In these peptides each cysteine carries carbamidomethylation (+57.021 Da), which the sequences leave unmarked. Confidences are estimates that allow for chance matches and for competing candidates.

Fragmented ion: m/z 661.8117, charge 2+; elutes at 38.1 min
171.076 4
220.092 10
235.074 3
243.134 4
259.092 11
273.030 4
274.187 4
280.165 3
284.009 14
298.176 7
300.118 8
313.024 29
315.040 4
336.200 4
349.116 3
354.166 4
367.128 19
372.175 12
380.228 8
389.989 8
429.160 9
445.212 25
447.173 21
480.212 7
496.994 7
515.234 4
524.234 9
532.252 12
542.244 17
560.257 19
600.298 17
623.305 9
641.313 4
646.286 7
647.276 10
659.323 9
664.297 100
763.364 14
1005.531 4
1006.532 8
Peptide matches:
#1 STEELVPSIM[+15.9949]SN (prob. 99%)
Calculated mass: 1321.6071 Da; Share of listed intensity explained: 73%; Species: Homo sapiens; Residues whose order the peaks leave open: S1-E4, P7-S8, S11-N12
Annotation: 664.297 = y6, 445.212 = int(PSIM[+15.9949]), 447.173 = b4, 560.257 = b5, 367.128 = y3, 600.298 = y6-64, 542.244 = b5-18, 763.364 = y7, 372.175 = int(EEL), 259.092 = int(EE), 220.092 = y2, 647.276 = y6-17, 429.160 = b4-18, 659.323 = b6, 300.118 = b3-18, 646.286 = y6-18, 298.176 = int(PSI), 480.212 = y4, 243.134 = int(EL), 354.166 = int(EEL-18), 641.313 = b6-18, 171.076 = b2-18, 349.116 = y3-18, 235.074 = int(M[+15.9949]S), 280.165 = int(PSI-18)

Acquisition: The sample under study is from Homo sapiens. The fragmentation method was HCD.